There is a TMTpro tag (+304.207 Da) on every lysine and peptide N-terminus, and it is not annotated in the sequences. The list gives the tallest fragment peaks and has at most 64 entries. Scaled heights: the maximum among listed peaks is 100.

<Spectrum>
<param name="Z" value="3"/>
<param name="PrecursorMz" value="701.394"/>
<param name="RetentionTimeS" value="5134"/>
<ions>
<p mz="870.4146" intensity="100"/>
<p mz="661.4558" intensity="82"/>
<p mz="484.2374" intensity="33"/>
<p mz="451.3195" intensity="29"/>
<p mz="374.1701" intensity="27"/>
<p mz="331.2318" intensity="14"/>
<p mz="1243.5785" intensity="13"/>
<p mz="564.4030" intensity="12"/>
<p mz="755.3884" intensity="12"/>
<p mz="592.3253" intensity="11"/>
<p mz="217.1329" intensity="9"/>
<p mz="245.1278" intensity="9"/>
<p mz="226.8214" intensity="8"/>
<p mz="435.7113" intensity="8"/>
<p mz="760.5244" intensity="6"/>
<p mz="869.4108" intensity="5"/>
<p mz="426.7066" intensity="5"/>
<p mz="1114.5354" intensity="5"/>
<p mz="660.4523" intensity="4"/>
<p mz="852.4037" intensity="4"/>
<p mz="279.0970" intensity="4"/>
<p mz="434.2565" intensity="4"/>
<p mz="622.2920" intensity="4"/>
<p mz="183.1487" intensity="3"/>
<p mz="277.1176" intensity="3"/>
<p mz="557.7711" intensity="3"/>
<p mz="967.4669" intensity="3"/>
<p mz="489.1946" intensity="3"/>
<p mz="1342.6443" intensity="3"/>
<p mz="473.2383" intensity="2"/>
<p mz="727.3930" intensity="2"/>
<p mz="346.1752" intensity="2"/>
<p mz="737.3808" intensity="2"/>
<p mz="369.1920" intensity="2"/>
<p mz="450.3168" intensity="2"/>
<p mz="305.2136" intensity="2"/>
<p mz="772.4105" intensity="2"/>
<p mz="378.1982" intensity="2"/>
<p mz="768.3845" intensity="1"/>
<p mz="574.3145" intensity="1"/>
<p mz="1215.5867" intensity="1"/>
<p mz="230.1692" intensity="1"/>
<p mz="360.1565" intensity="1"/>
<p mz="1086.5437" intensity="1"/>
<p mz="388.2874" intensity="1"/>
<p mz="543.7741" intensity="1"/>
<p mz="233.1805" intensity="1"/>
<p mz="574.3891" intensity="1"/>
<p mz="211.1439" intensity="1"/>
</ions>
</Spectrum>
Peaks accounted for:
mz,ion
183.1487,int(PL-CO)
211.1439,int(PL)
217.1329,int(PF-CO)
245.1278,int(PF)
277.1176,int(FE)
279.0970,int(YD)
305.2136,whole tag
331.2318,y3 2+
360.1565,int(DPF)
374.1701,int(PFE)
434.2565,b1
451.3195,y1
473.2383,int(PFEV)
489.1946,int(DPFE)
564.4030,y2
574.3145,b3-H2O
592.3253,b3
661.4558,y3
727.3930,a4
737.3808,b4-H2O
755.3884,b4
760.5244,y4
852.4037,b5-H2O
870.4146,b5
967.4669,b6
1086.5437,a7
1114.5354,b7
1215.5867,a8
1243.5785,b8
1342.6443,b9
ID: EGTYDPFEVVPLK, probability 0.99
Modifications: only the fixed ones
Formula: C86[13C]14H154N16[15N]4O28
Explained intensity: 81%
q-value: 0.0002
Protein: histidine kinase (Bd1657, Q6MMH4)
Location: 347-359
Taxon: Bdellovibrio bacteriovorus
Observed mass: 2101.160 Da

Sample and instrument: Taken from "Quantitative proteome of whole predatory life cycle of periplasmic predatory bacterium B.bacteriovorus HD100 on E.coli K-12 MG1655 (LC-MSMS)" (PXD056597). Origin (species): Bdellovibrio bacteriovorus HD100. Recorded for this sample: strain: HD100 and K-12 MG1655; material: cell pellet; genotype: wild type; medium: Ca/HEPES buffer. The protease used was trypsin. Acquired on Orbitrap Fusion Lumos.